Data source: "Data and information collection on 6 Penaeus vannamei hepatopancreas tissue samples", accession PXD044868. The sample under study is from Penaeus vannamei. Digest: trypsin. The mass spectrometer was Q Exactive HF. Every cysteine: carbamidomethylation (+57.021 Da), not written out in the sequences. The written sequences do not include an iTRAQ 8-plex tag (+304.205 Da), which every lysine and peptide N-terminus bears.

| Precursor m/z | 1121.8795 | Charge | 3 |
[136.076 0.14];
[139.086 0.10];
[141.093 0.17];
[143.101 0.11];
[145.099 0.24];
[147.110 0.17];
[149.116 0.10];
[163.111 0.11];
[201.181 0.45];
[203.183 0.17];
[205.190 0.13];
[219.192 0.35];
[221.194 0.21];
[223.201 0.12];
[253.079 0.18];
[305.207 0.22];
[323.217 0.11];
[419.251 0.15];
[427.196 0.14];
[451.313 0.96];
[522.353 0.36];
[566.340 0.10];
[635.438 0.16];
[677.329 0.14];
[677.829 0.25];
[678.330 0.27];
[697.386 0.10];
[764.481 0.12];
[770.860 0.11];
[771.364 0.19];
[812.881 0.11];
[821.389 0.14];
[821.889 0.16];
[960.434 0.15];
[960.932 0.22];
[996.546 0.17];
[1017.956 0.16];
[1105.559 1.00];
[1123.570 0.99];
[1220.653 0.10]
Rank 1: NYRPVCGSDGETYN[+0.9840]NICFFEIAK 0.15; else NYRPVCGSDGETYNN[+0.9840]ICFFEIAK 0.15; else N[+0.9840]YRPVCGSDGETYNNICFFEIAK 0.10
Measured neutral mass: 3362.617 Da
Fragment annotation (top candidate): 451.313 y1 | 522.353 y2 | 635.438 y3 | 419.251 b1 | 677.329 b9++ | 136.076 immonium Y | 764.481 y4